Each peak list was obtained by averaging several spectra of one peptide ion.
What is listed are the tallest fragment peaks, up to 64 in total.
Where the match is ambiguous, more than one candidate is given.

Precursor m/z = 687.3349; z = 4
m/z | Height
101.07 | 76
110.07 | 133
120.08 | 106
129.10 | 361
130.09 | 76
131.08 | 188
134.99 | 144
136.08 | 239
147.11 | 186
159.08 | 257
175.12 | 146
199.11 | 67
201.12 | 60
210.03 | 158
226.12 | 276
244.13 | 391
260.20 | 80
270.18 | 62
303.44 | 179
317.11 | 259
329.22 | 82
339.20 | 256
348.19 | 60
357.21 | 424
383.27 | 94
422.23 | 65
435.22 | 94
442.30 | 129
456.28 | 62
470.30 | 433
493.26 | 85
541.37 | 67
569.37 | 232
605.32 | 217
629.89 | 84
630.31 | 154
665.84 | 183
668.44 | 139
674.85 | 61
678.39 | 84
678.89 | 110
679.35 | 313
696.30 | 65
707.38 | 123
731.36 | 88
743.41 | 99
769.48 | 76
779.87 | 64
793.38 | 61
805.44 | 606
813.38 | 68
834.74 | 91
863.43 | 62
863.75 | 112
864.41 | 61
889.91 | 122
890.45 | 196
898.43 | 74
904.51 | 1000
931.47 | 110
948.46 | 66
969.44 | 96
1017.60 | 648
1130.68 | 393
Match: TGSGQNGLHVGIYDTNNQFIHASTSK
Conf.: 90%
PTMs: none | Formula: C117H180N36O41 | Theoretical neutral mass: 2745.3107 Da | Taxon: Escherichia coli | Order not fixed by the main ion series: T1-G2, S3-V10, G11-I12, Y13-F19, S23-S25
Assigned peaks: [(101.07, "Imm-Q"), (110.07, "Imm-H"), (120.08, "Imm-F"), (129.10, "y1-H2O"), (130.09, "y1-NH3"), (131.08, "a2"), (136.08, "Imm-Y"), (147.11, "y1"), (159.08, "b2"), (270.18, "int VGI"), (422.23, "y4"), (493.26, "y5"), (630.31, "y6"), (743.41, "y7"), (813.38, "y14++"), (863.43, "y24+++"), (863.75, "y24+++ iso1"), (889.91, "y16-NH3++"), (898.43, "y16++")]

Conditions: In terms of species, the sample is from Escherichia coli. Fragmentation type: HCD.